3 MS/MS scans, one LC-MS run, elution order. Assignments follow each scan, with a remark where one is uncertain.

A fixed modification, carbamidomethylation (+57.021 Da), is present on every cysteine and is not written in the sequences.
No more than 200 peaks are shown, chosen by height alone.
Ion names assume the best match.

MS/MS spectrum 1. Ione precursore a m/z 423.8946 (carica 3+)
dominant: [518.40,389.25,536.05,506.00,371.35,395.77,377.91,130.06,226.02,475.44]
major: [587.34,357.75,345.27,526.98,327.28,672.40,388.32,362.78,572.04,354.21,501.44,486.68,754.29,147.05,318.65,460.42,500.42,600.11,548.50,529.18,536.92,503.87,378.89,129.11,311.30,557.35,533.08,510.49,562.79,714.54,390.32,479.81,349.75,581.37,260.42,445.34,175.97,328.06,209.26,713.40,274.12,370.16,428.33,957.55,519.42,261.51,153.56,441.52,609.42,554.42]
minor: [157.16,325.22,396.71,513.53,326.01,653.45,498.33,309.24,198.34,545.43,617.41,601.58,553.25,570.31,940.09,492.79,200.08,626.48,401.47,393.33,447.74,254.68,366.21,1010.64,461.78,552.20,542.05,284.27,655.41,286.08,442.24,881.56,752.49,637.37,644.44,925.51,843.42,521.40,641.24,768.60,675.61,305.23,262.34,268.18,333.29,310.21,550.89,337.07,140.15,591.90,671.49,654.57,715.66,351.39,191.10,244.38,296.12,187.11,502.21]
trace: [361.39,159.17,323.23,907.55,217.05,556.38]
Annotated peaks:
- y1, 147.05
- y3, 389.25
- y4, 518.40
- y5, 617.41
- y5++, 309.24
- y6++, 366.21
- y8, 957.55
- y9++, 536.05
- y10++, 600.11
- b2, 200.08
- b3++, 157.16
- b4, 428.33
- b6, 653.45
- b6++, 327.28
- b7, 752.49
- b8, 881.56
- b8++, 441.52
- b9++, 506.00
- y1-H2O, 129.11
- b3-NH3, 296.12
- y3 iso1, 390.32
- y4 iso1, 519.42
- b6 iso1, 654.57
Peptide call: AKIDQ[Ammonia-loss]NVEELK (possible, 50%) / AKIDQN[Ammonia-loss]VEELK (unlikely, 20%)

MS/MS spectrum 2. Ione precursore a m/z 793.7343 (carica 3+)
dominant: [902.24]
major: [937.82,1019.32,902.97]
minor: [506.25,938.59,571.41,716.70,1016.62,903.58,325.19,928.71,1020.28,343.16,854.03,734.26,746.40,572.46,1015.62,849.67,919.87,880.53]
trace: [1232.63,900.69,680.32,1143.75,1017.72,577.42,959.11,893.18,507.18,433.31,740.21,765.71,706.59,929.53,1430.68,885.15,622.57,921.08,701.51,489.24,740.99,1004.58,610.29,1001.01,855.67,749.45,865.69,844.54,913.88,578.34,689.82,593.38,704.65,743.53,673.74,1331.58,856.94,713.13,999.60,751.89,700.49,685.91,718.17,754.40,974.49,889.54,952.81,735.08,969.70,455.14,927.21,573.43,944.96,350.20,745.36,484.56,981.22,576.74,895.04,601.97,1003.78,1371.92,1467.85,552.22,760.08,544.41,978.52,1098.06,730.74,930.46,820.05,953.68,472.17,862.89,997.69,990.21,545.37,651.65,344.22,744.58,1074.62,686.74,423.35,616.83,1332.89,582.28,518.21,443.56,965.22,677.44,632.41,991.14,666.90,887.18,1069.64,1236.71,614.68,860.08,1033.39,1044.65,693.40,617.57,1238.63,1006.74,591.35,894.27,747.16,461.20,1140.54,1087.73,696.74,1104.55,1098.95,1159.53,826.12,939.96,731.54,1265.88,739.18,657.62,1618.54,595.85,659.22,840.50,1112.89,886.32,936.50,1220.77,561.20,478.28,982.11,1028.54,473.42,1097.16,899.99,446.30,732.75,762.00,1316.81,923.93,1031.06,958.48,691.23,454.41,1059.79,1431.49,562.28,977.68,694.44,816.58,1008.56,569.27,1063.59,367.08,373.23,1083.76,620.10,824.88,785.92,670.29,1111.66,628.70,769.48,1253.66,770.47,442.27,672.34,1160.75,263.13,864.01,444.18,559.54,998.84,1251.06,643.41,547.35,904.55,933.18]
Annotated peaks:
- y5, 571.41
- y8, 900.69
- y9, 1015.62
- y10, 1143.75
- y16++, 902.24
- y17++, 937.82
- y18++, 1019.32
- b3, 343.16
- b4, 506.25
- b5, 577.42
- y15-H2O++, 844.54
- y16-H2O++, 893.18
- y17-H2O++, 928.71
- y19-H2O+++, 716.70
- b3-H2O, 325.19
- b4-NH3, 489.24
- b4 iso1, 507.18
Peptide call: [Formyl]-DAQYAPGYDKVKDISEVVTPR (likely, 80%)

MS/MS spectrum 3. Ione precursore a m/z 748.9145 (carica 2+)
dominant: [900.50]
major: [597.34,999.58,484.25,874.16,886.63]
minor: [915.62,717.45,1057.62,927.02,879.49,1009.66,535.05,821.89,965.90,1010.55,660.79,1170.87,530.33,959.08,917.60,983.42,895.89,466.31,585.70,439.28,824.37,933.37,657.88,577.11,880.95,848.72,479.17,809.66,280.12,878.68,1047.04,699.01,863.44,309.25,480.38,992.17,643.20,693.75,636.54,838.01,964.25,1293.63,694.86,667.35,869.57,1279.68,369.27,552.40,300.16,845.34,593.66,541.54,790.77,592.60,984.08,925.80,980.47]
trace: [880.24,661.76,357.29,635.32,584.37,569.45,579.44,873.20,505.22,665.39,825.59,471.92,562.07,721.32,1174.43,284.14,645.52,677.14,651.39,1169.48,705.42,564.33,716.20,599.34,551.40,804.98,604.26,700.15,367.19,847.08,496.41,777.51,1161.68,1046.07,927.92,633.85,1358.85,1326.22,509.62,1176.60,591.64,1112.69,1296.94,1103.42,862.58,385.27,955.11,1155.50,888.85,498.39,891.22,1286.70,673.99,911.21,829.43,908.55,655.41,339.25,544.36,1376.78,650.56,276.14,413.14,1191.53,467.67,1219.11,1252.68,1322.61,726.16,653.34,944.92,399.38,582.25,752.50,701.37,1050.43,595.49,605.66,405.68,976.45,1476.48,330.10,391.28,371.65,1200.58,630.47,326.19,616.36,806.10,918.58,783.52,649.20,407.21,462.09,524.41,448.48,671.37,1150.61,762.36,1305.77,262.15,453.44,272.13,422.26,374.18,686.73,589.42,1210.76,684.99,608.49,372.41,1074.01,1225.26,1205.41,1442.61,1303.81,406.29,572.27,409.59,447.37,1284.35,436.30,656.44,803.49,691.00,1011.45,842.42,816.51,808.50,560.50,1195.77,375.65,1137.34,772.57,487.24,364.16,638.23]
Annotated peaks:
- y8, 900.50
- y9, 999.58
- y10, 1112.69
- b4, 385.27
- b5, 498.39
- b6, 597.34
- b4-H2O, 367.19
- b6-H2O, 579.44
- a4, 357.29
- a6, 569.45
Peptide call: ISALLVPPETEEAK (possible, 40%)

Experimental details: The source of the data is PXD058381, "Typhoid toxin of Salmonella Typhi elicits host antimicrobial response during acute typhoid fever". The sample originates from Homo sapiens. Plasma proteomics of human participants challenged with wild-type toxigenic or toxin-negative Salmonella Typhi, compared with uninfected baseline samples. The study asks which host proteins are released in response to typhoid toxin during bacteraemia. Recorded for this sample: material: blood plasma, immunodepleted of 14 abundant proteins. Enzyme used for proteolysis: trypsin. Which instrument and fragmentation? LTQ Orbitrap Elite and CID. Fragment tolerance: 0.5 m/z.